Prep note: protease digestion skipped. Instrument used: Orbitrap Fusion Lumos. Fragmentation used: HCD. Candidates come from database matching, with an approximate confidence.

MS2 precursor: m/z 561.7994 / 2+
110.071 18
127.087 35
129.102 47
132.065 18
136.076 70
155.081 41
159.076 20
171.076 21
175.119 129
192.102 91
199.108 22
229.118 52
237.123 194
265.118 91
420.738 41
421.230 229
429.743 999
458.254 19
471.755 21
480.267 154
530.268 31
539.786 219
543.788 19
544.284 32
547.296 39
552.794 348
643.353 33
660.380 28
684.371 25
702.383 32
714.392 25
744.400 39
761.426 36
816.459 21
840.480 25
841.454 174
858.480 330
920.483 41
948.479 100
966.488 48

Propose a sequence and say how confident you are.
YTPTISRER (99%)

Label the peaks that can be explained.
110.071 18 ?
127.087 35 ?
129.102 47 ?
132.065 18 ?
136.076 70 Y immonium
155.081 41 ?
159.076 20 ?
171.076 21 ?
175.119 129 y1
192.102 91 ?
199.108 22 internal-TP
229.118 52 ?
237.123 194 a2
265.118 91 b2
420.738 41 y7-H2O^2+
421.230 229 y7-NH3^2+
429.743 999 y7^2+
458.254 19 ?
471.755 21 y8-NH3^2+
480.267 154 y8^2+
530.268 31 y4-NH3
539.786 219 ?
543.788 19 ?
544.284 32 ?
547.296 39 y4
552.794 348 parent-H2O^2+
643.353 33 y5-NH3
660.380 28 y5
684.371 25 internal-PTISRE
702.383 32 ?
714.392 25 ?
744.400 39 y6-NH3
761.426 36 y6
816.459 21 ?
840.480 25 ?
841.454 174 y7-NH3
858.480 330 y7
920.483 41 a8
948.479 100 b8
966.488 48 ?

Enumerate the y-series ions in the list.
y1, y4, y5, y6, y7 and y8.

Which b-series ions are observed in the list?
b2 and b8.

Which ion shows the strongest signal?
m/z 429.743, ion y7^2+, the last 7 residues (PTISRER), charge 2+.

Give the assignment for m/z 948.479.
The peak at m/z 948.479 belongs to b8, i.e. the first 8 residues (YTPTISRE), charge 1+.